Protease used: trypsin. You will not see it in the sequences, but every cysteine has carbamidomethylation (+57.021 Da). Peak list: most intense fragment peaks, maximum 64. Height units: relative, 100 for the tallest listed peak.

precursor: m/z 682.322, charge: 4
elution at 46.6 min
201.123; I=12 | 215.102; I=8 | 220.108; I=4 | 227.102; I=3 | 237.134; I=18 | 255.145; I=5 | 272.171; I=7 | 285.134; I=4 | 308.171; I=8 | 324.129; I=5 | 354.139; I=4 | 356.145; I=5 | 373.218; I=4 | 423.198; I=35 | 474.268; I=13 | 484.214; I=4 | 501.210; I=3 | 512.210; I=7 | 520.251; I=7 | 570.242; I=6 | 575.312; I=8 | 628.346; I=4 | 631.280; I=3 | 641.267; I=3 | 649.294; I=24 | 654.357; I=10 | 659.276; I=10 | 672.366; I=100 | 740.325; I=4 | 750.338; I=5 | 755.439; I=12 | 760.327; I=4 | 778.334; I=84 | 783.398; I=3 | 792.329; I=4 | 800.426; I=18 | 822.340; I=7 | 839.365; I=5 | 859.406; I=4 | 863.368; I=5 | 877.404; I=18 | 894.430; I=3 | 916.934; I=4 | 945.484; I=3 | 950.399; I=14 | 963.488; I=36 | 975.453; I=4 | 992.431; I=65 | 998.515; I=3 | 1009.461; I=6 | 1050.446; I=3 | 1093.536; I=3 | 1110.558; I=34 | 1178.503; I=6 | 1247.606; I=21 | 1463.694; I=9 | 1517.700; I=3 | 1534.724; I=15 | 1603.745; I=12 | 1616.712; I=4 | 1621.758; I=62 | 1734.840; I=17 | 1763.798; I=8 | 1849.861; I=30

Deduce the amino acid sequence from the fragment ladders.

For the precursor at m/z 682.322 in charge state 4+, the neutral mass is 2725.259 Da.

In the y series, reading runs from the C-terminus and begins at water plus a proton (19.018):
y2 272.171: +253.153 = a gap consistent with P + R
y3 373.218: +101.047 = T
y4 474.268: +101.050 = T
y5 575.312: +101.044 = T
y6 672.366: +97.054 = P
y7 800.426: +128.060 = Q
y8 963.488: +163.062 = Y
y9 1110.558: +147.070 = F
y10 1247.606: +137.048 = H
y12 1463.694: +216.088 = a gap consistent with D + T, or E + S
y13 1534.724: +71.030 = A
y14 1621.758: +87.034 = S
y15 1734.840: +113.082 = L/I
y16 1849.861: +115.021 = D
The last y ion falls 876.41 short of MH+, which corresponds to an unread stretch

From the N-terminus, the b series, with one proton (1.007) as its origin:
b2 237.134: +236.127 = a gap consistent with H + V
b3 308.171: +71.037 = A
b4 423.198: +115.027 = D
b5 520.251: +97.053 = P
b6 649.294: +129.043 = E
b7 778.334: +129.040 = E
b8 877.404: +99.070 = V
b9 992.431: +115.027 = D
b(n) 1616.712: +624.281 = an unread stretch
b(n) 1763.798: +147.086 = F

These singly charged ions give only part of the sequence: (236.127 Da)ADPEEVDLSA(216.088 Da)HFYQPTTT(253.153 Da). Any L could be I.

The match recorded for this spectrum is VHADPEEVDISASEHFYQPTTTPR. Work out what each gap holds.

VH accounts for the 236.127 gap (calc. 236.127).
SE accounts for the 216.088 gap (calc. 216.075).
PR accounts for the 253.153 gap (calc. 253.154).
Its calculated mass is 2725.262 Da, and the precursor gives 2725.259.

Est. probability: 99%
Peak annotations: y2 (272.17); y3 (373.22); y4 (474.27); y5 (575.31); y6 (672.37); y7 (800.43); y8 (963.49); y9 (1110.56); y10 (1247.61); y12 (1463.69); y13 (1534.72); y14 (1621.76); y15 (1734.84); y16 (1849.86); b2 (237.13); b3 (308.17); b4 (423.20); b5 (520.25); b6 (649.29); b7 (778.33); b8 (877.40); b9 (992.43); b14^2 (740.33); b15 (1616.71); b16 (1763.80); y2-NH3 (255.15); y6-H2O (654.36); y7-NH3 (783.40); y8-H2O (945.48); y9-NH3 (1093.54); y13-NH3 (1517.70); y14-H2O (1603.75); b6-H2O (631.28); b7-H2O (760.33); a7 (750.34); internal IS (201.12); internal VD (215.10); internal PE (227.10); internal HF (285.13); internal HAD (324.13); internal SEH (354.14); internal PEE (356.15); internal SEHF (501.21); internal PEEVD (570.24)